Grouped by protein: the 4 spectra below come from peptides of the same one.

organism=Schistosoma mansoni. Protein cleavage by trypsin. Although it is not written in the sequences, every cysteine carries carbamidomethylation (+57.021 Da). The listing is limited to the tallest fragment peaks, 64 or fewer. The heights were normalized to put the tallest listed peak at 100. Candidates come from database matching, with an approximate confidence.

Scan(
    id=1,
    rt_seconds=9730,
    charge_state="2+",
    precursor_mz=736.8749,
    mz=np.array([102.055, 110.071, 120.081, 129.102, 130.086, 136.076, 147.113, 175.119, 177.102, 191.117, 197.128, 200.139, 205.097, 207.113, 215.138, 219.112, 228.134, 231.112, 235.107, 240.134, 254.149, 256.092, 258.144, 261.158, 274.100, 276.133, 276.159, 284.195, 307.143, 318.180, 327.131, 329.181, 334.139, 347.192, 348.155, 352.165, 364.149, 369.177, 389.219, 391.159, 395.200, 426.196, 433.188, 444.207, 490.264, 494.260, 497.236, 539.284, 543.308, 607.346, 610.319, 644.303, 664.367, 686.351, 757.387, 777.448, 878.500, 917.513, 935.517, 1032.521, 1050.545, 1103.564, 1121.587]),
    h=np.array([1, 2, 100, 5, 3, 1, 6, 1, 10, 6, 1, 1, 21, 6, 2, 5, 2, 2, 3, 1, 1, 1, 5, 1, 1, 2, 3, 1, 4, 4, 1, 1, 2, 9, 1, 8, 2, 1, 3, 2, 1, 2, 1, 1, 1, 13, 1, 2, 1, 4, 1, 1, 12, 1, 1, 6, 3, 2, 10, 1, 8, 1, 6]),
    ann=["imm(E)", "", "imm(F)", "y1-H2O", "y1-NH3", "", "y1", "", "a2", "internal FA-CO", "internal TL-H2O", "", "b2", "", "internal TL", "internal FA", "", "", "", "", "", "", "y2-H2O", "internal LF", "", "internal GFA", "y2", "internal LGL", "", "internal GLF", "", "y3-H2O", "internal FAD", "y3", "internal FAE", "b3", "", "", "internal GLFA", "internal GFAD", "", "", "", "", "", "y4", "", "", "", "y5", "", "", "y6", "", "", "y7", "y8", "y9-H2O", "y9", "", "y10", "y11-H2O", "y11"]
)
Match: FGFADGTLGLFAEK (almost certain)

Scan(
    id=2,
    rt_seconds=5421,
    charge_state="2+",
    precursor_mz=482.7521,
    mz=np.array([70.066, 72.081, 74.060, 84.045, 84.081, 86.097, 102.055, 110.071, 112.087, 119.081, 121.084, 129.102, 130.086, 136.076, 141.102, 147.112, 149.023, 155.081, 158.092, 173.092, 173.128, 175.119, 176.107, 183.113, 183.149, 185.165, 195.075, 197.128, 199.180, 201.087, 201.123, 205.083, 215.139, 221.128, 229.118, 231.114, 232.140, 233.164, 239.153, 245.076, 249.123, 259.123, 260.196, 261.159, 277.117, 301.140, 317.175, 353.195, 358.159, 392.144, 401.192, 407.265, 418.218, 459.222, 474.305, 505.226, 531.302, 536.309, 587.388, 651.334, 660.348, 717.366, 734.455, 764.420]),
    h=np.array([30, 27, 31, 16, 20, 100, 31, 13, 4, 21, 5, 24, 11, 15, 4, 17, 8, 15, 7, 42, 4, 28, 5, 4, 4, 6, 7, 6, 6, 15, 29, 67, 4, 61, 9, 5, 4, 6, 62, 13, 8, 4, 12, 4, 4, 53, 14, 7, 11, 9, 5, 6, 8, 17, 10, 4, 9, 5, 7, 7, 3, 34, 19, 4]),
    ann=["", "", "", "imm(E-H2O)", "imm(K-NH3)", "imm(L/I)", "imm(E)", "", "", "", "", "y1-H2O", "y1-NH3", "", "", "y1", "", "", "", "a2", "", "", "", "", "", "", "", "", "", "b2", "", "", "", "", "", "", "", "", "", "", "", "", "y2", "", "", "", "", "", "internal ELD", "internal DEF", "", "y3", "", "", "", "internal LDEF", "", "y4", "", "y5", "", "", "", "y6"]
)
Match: AELDEFLK (almost certain)
Likely interfering peptide: TFGEIWGR, 2+, precursor 483.25. Ions: 175.119 -> y1 | 232.140 -> y2 | 249.123 -> b2 | 418.218 -> y3 | 531.302 -> y4 | 660.348 -> y5 | 717.366 -> y6

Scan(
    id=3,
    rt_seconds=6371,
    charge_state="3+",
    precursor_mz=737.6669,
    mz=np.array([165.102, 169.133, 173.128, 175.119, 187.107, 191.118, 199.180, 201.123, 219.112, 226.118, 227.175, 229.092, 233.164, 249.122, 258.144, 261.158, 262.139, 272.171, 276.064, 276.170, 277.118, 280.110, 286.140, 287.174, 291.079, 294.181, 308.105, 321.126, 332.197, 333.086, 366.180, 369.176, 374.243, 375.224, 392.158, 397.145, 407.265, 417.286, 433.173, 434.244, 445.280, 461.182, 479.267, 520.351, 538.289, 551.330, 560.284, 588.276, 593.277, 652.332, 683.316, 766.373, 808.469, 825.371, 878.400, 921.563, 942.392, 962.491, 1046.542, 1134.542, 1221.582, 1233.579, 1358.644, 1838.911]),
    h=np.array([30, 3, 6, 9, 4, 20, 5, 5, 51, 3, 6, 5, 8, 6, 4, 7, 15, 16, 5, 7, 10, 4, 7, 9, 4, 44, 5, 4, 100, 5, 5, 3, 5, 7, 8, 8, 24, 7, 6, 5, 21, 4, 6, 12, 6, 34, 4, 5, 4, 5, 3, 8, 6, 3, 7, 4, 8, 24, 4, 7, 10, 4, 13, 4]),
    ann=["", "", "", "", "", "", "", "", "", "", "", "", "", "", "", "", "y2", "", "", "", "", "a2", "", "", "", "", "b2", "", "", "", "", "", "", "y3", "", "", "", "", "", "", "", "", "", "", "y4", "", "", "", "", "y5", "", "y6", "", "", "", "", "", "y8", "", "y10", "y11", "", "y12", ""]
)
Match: FCDGLM[Oxidation]IHSGDPVNNYIDK (almost certain)

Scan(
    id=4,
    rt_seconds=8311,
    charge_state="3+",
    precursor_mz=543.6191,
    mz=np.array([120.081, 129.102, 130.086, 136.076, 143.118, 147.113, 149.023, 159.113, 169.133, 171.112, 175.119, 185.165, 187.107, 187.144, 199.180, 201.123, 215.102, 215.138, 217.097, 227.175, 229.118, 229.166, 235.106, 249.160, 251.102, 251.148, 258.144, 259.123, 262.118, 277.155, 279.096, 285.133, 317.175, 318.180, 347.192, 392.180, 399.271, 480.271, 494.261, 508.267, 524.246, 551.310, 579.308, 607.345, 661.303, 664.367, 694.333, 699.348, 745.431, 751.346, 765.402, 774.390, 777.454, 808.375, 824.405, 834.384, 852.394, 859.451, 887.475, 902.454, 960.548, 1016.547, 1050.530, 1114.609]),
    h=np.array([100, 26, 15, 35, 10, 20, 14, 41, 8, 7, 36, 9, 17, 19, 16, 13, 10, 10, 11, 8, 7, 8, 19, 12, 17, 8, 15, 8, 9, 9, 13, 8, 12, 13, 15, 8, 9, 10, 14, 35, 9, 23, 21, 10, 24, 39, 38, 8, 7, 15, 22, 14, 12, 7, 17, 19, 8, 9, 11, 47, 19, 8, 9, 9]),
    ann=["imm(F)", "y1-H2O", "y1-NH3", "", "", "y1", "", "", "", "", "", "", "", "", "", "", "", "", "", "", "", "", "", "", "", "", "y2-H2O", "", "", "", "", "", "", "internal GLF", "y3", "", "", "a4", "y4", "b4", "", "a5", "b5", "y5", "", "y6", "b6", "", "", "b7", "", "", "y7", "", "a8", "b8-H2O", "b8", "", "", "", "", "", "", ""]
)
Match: RFGFADGTLGLFAEK (almost certain)

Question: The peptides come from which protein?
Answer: 40S ribosomal protein S3 (C4Q4Q6).

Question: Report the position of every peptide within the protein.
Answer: AELDEFLK (21-28), RFGFADGTLGLFAEK (78-92), FGFADGTLGLFAEK (79-92), FCDGLMIHSGDPVNNYIDK (154-172).

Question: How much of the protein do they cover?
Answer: 42/230 residues (18%).